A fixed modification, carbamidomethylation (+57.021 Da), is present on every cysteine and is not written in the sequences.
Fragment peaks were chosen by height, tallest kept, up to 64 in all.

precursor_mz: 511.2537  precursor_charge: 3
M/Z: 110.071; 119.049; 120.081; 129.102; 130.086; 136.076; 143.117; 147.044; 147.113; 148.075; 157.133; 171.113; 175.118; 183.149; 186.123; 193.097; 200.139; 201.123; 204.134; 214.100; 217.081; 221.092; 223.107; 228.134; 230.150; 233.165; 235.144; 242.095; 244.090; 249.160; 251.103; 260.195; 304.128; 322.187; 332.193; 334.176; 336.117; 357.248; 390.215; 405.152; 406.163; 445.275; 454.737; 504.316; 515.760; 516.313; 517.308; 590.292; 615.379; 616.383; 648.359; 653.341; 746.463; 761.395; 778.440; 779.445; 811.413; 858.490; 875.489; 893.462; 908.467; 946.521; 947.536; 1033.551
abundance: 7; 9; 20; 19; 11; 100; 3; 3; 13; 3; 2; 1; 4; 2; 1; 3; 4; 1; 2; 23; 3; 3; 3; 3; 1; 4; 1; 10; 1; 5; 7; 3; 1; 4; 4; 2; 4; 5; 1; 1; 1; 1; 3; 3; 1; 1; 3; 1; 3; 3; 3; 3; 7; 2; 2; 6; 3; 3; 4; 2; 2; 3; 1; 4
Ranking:
  YGDYSAEGGKFPIK, 99%
Modifications: none; Monoisotopic mass: 1530.7355 Da; Share of listed intensity explained: 60%; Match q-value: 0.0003; Source protein: Tyrosine-protein kinase (MEDL_5150, A0A8S3PZU0); Taxon: Mytilus edulis
Explained peaks:
| m/z | ion |
|---|---|
| 147.11 | y1+ +K |
| 260.20 | y2+ +I |
| 357.25 | y3+ +P |
| 504.32 | y4+ +F |
| 746.46 | y7+ +GGK |
| 875.49 | y8+ +E |
| 946.52 | y9+ +A |
| 1033.55 | y10+ +S |
| 221.09 | b2+ +YG |
| 336.12 | b3+ +D |
| 129.10 | y1-H2O+ |
| 130.09 | y1-NH3+ |
| 615.38 | y5-NH3+ |
| 590.29 | y11-NH3++ |
| 193.10 | a2+ |
| 186.12 | int(GK) |
| 223.11 | int(YS-CO) |
| 244.09 | int(EGG) |
| 251.10 | int(YS) |
| 120.08 | Imm-F |
| 136.08 | Imm-Y |

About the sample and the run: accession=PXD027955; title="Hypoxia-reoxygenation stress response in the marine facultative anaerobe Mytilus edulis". This one is from Mytilus edulis. Conditions of this sample: material: digestive gland mitochondria; extract: phosphoprotein enrichment; treatment: hypoxia-reoxygenation (10 min anoxia, 15 min reoxygenation). The proteins had been digested by trypsin. The spectra were recorded on Q Exactive.